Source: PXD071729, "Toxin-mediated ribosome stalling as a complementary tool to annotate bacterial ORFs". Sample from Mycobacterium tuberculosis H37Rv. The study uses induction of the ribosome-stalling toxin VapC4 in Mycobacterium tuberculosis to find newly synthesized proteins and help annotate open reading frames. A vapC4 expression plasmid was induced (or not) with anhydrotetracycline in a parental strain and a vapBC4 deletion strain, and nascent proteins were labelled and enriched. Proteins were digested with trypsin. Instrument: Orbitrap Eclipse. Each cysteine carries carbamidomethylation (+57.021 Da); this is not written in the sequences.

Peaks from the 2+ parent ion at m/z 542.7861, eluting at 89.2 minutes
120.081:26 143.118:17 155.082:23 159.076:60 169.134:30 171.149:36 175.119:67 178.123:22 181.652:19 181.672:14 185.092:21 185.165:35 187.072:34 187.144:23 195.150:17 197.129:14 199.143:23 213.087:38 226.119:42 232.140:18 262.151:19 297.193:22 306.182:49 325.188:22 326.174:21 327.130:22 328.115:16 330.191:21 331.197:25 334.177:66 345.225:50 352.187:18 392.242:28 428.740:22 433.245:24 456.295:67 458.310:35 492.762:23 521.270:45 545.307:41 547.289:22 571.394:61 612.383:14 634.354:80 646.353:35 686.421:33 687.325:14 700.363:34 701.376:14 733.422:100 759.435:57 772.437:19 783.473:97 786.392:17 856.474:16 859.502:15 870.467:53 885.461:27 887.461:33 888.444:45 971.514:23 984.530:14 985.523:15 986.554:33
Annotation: 159.076 (a2), 175.119 (y1), 187.072 (b2), 232.140 (y2), 326.174 (PDL internal), 328.115 (DPD internal), 345.225 (y3), 392.242 (y7++), 458.310 (y4), 571.394 (y5), 686.421 (y6), 783.473 (y7)
Proposed sequence: DADPDLIIGR
Estimated confidence: 0.99
Could also be: -
Elemental formula: C46H77N13O17
Error: +1.5 ppm
Bond coverage: 8 of 9
Source protein: Probable fatty acid synthase Fas (Fatty acid synthetase) (fas, P95029)
Position in protein: 1588-1597
Measured neutral mass: 1083.558 Da
Residues whose order the peaks leave open: D1-A2